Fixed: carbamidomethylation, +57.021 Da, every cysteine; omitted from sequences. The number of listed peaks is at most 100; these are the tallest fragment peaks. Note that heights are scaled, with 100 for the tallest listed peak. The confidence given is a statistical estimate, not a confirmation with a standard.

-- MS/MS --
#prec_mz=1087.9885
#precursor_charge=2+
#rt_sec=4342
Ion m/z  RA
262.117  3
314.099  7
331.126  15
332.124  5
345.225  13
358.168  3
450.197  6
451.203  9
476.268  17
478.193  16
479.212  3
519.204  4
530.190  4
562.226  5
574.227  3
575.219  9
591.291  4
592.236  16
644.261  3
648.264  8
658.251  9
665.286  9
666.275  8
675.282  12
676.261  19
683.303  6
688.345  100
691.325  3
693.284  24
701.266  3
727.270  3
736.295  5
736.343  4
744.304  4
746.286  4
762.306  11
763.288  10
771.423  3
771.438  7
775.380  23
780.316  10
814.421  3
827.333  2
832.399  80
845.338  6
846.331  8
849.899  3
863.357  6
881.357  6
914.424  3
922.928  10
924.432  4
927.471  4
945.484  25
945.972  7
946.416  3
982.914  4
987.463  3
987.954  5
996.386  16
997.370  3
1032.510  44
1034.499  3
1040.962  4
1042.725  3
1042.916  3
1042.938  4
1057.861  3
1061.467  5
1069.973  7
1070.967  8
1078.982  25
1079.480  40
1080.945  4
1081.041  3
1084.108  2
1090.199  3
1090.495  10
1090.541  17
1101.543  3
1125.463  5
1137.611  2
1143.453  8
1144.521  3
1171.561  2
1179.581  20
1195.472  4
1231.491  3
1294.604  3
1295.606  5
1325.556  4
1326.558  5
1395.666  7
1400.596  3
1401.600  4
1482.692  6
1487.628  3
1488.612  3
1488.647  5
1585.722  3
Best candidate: SNEFNTSTDFSLGSPDMGLR
Conf.: 99%
Modifications: none; Molecular formula: C91H139N25O35S; Precursor mass error: +1.8 ppm; Matched intensity: 69%; Bonds covered: 15 of 19; Protein: Mitochondrial import inner membrane translocase subunit (EDS130_LOCUS8706, A0A813Y0L1); Measured neutral mass: 2173.962 Da
Peak identities:
y6	688.35
y8	832.40
y10	1032.51
prec-17(2+)	1079.48
y9	945.48
prec-18(2+)	1078.98
b6	693.28
y7	775.38
y11	1179.58
b6-17	676.26
y4	476.27
b9	996.39
b5	592.24
b4	478.19
b3	331.13
y3	345.23
b7-18	762.31
b7-17	763.29
b7	780.32
y17(2+)	922.93
a6	665.29
b10	1143.45
b3-17	314.10
y13	1395.67
a4	450.20
y14	1482.69
b8	881.36
b8-18	863.36
b12-17	1326.56
y12 iso1	1295.61
b12-18	1325.56
y5	591.29
y9-18	927.47
b13 iso1	1401.60
b5-18	574.23
y12	1294.60
b13	1400.60
b14	1487.63
y17-17(2+)	914.42
internal-FN	262.12

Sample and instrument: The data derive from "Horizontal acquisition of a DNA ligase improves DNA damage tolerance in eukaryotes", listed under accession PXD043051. Material from Adineta vaga was analysed. Experimental condition: material: whole animal soluble protein extract. Proteolysis: trypsin. MS instrument: timsTOF Pro.